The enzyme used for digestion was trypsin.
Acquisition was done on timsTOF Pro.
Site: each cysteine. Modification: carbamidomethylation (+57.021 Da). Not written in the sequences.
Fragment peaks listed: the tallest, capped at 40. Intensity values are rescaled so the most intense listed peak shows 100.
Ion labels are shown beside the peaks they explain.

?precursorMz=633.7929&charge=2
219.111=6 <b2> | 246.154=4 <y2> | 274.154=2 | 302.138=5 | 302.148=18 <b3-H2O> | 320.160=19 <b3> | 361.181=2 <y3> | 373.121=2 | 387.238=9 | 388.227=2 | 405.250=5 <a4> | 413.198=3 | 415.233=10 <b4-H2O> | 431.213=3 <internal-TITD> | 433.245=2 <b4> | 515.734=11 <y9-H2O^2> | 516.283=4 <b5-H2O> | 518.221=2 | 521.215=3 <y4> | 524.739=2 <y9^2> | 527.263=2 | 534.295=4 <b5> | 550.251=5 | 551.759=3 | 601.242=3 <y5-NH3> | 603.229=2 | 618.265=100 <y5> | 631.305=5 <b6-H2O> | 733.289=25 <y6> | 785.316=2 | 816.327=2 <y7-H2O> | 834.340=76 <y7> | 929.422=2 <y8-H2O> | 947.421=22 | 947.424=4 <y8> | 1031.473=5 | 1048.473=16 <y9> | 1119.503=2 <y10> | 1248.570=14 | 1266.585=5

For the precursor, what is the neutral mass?
1265.571 Da; that is (m/z − 1.00728) times 2.

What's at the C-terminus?
Arginine, R.

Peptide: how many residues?
Length: 11 residues.

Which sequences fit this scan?
- FATITDPCDAR (confident, 99%)

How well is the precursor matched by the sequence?
The error is +0.2 ppm, given a calculated m/z of 633.7928.

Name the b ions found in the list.
b2, b3, b4 and b5.

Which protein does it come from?
TonB-dependent outer membrane receptor ChvT (chvT, A0A0H3CCA6), residues 771 to 781.

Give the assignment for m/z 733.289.
At m/z 733.289: y6, corresponding to the last 6 residues (DPCDAR), charge 1+.